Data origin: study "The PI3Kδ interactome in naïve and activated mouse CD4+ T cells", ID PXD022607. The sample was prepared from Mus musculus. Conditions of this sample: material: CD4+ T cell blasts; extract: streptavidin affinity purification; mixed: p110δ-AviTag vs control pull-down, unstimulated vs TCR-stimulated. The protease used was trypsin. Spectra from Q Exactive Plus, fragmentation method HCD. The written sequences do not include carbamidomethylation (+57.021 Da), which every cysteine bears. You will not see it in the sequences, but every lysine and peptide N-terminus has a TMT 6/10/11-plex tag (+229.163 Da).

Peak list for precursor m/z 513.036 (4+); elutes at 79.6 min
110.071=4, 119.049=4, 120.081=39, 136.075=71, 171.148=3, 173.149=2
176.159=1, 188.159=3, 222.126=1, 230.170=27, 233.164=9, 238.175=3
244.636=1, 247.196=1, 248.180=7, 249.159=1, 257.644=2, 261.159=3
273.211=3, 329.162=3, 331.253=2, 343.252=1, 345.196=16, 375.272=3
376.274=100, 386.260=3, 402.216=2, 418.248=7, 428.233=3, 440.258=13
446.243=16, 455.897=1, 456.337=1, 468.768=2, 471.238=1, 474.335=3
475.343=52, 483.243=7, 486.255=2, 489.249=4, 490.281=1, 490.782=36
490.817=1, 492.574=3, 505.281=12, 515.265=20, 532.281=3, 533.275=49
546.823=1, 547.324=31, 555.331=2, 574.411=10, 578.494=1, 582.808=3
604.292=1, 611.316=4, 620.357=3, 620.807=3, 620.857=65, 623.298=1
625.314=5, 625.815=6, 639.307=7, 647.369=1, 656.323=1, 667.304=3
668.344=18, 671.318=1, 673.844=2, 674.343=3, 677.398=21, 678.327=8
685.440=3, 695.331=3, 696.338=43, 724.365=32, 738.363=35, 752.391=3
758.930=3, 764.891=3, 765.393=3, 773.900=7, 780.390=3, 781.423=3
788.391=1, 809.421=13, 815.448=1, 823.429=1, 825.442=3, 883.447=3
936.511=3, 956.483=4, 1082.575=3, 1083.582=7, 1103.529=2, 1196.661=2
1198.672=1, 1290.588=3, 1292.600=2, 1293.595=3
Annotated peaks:
ion	m/z
y1 +K	376.274
y2 +V	475.343
y2++	238.175
y3 +V	574.411
y6++ +GPE(na)	440.258
y7++ +T	490.782
y8++ +I	547.324
y9++ +F	620.857
y10++ +L	677.398
y11++ +Y	758.930
b1 +D	345.196
b2 +T	446.243
b3 +S	533.275
b4 +Y	696.338
b5 +L	809.421
b6 +F	956.483
b2-H2O	428.233
b3-H2O	515.265
b4-H2O	678.327
a2	418.248
a3	505.281
a4	668.344
a5	781.423
int LF-CO	233.164
int LF	261.159
imm. F	120.081
imm. Y	136.075
tag ion	230.170
Proposed sequence: DTSYLFITGPEVVK with a sodium ion in place of a proton (+21.982 Da); the site is not settled (0.90)
Taxon: Mus musculus